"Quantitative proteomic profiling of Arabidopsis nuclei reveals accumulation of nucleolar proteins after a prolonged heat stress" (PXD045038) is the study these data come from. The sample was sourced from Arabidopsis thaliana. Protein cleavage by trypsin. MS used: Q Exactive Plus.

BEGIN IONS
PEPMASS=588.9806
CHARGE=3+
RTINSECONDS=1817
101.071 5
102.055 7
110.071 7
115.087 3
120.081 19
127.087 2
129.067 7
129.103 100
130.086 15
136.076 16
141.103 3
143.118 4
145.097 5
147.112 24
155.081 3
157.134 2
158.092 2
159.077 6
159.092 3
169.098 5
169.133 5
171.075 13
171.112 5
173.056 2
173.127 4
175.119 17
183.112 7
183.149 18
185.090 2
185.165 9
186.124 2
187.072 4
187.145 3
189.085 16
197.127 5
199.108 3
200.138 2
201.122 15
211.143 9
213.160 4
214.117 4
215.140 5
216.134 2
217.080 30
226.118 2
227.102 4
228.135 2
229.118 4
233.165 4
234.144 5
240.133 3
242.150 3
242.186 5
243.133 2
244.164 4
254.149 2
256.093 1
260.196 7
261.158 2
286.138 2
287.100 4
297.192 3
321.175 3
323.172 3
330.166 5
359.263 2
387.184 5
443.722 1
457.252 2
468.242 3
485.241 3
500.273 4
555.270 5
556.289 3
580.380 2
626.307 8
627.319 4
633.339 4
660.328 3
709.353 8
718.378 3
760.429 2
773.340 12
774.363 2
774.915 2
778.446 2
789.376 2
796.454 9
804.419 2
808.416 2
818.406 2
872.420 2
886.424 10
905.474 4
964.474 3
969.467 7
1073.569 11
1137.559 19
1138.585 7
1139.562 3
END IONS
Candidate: TDLGLKPAPVM(+15.99)ASFSSK
Confidence in the match: 0.99
Mods: oxidation on M11
Formula: C78H129N19O25S
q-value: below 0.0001
Fragment ions:
120.081: imm. F
129.103: y1-H2O+
130.086: y1-NH3+
147.112: y1+
189.085: a2+
216.134: y2-H2O+
217.080: b2+
234.144: y2+
286.138: int DLG
297.192: int KPA
321.175: y3+
330.166: b3+
387.184: b4+
468.242: y4+
485.241: y9++
500.273: b5+
555.270: y5+
626.307: y6+
633.339: y12++
718.378: y14++
773.340: y7+
774.915: y15++
778.446: b8-H2O+
796.454: b8+
808.416: y8-CH4SO+
872.420: y8+
905.474: y9-CH4SO+
969.467: y9+
1137.559: y11+